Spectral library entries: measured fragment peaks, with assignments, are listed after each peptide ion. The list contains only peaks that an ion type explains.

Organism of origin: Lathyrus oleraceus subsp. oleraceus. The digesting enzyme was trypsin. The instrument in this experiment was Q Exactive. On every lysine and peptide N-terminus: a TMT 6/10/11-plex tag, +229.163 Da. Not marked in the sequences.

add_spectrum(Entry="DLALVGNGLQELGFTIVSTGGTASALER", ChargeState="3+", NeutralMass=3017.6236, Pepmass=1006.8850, x=[969.556, 642.402, 741.471, 529.318, 1339.742, 1049.524, 1148.591, 1082.643, 175.119, 861.442, 120.081, 258.108, 230.170, 962.490, 912.536, 458.281, 798.495, 804.421, 1261.680, 345.197, 1192.690, 1566.810, 1362.725, 646.354, 1210.699, 614.406, 575.316, 371.192], abundance=[100, 71, 65, 38, 35, 35, 32, 31, 28, 25, 20, 16, 15, 14, 13, 12, 12, 11, 10, 10, 9, 9, 8, 8, 6, 6, 6, 5], label=["b8", "b4", "b5", "b3", "b11", "y11", "y12", "b9", "y1", "y9", "F immonium", "internal QE", "cleaved tag", "y10", "b7", "b2", "b6", "y8", "y13", "b1", "b10-H2O", "y16", "y14", "y6", "b10", "a4", "y5", "internal LQE"])
Confidence: 0.99

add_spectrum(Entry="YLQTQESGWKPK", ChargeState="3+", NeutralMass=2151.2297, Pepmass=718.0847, x=[230.170, 473.328, 393.233, 2152.241, 634.376, 506.317, 365.238, 376.275, 1679.909, 1160.719, 992.529, 735.422, 863.482, 478.323, 1136.573, 1322.656, 1073.683, 1079.552, 830.584, 159.091, 1518.860, 136.076, 455.319, 688.399, 606.380, 1646.924, 709.413, 964.531, 601.363], abundance=[100, 60, 37, 28, 19, 18, 17, 14, 11, 9, 8, 7, 7, 6, 6, 5, 5, 5, 5, 5, 5, 4, 4, 3, 3, 3, 3, 2, 2], label=["cleaved tag", "y2", "b1", "precursor", "b3", "b2", "a1", "y1", "b10", "y6", "b6", "b4", "b5", "a2", "b8", "b9", "y5", "b7", "y3", "W immonium", "y9", "Y immonium", "y2-H2O", "internal SGWK", "a3", "y10", "y8^2+", "a6", "internal GWK"])
Confidence: 0.99

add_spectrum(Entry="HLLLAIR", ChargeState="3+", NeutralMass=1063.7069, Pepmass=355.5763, x=[367.229, 230.170, 339.234, 472.324, 480.313, 175.119, 359.240, 271.176, 585.408, 158.092, 342.213, 452.320, 288.203, 199.181, 227.175, 593.399, 455.298, 110.072, 298.212, 112.087], abundance=[100, 46, 38, 33, 28, 27, 21, 11, 9, 8, 7, 7, 5, 5, 4, 3, 3, 2, 2, 2], label=["b1", "cleaved tag", "a1", "y4", "b2", "y1", "y3", "y2-NH3", "y5", "y1-NH3", "y3-NH3", "a2", "y2", "internal LL-CO", "internal LL", "b3", "y4-NH3", "H immonium", "internal LLA", "R-NH3 immonium"])
Confidence: 0.98

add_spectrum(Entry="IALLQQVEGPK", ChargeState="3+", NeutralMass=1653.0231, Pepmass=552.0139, x=[527.376, 414.291, 640.459, 230.170, 530.350, 473.329, 376.275, 768.518, 659.393, 343.254, 641.385, 499.382, 257.125, 315.259, 896.576, 758.461, 242.149, 386.296, 612.464, 201.123, 229.118, 740.521], abundance=[100, 49, 45, 39, 34, 33, 30, 25, 19, 17, 8, 8, 7, 7, 7, 5, 4, 4, 4, 3, 2, 2], label=["b3", "b2", "b4", "cleaved tag", "y3", "y2", "y1", "b5", "y4", "b1", "y4-H2O", "a3", "internal QQ", "a1", "b6", "y5", "internal LQ", "a2", "a4", "internal VE-CO", "internal VE", "a5"])
Confidence: 0.99

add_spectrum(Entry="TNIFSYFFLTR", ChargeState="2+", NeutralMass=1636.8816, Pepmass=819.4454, x=[230.170, 120.081, 136.075, 792.446, 445.261, 175.119, 955.508, 774.434, 530.350, 1102.574, 933.481, 705.414, 1637.889, 331.218, 303.223, 259.140, 937.501, 158.092, 927.515, 1080.553, 380.160, 112.087, 846.452, 398.172, 417.266, 536.318, 1307.677], abundance=[100, 93, 53, 47, 40, 40, 31, 30, 28, 26, 25, 22, 19, 17, 16, 14, 14, 14, 13, 12, 10, 8, 8, 8, 7, 7, 7], label=["cleaved tag", "F immonium", "Y immonium", "b5", "b2", "y1", "b6", "b5-H2O", "a3", "b7", "y7", "b4", "precursor", "b1", "a1", "y2-NH3", "b6-H2O", "y1-NH3", "a6", "y8", "internal FSY-H2O", "R-NH3 immonium", "y6", "internal FSY", "a2", "y4", "y10"])
Confidence: 0.99